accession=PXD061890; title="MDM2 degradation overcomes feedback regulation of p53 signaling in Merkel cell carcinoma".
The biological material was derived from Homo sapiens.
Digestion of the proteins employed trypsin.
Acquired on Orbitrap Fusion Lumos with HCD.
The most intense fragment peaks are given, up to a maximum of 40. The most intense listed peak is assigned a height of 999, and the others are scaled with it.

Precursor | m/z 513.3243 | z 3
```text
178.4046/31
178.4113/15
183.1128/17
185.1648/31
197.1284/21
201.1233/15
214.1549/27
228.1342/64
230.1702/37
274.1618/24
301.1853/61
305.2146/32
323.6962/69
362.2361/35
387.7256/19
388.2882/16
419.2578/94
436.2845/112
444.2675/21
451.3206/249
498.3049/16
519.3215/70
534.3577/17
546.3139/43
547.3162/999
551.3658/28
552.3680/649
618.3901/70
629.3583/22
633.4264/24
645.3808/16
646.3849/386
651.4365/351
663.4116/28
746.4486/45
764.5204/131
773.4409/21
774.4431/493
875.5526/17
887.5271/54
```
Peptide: [TMTpro]-GGQVQIVTK[TMTpro]
Estimated confidence: 0.99
Modifications: a TMTpro tag on the N-terminus and a TMTpro tag on K9; Molecular formula: C56[13C]14H122N14[15N]4O19; Calculated mass: 1536.9485 Da; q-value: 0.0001; Source protein: Microtubule-associated protein 2 (MAP2, P11137); Protein positions: 1689-1697
Interpreted peaks:
- 547.32: b3
- 552.37: y2
- 774.44: b5
- 646.38: b4
- 651.44: y3
- 451.32: y1
- 764.52: y4
- 419.26: b2
- 519.32: a3
- 618.39: a4
- 228.13: internal QV
- 887.53: b6
- 746.45: a5
- 362.24: b1
- 305.21: intact tag
- 633.43: y3-H2O
- 629.36: b4-NH3
- 534.36: y2-H2O
- 183.11: internal VT-H2O
- 875.55: y5-NH3
- 201.12: internal VT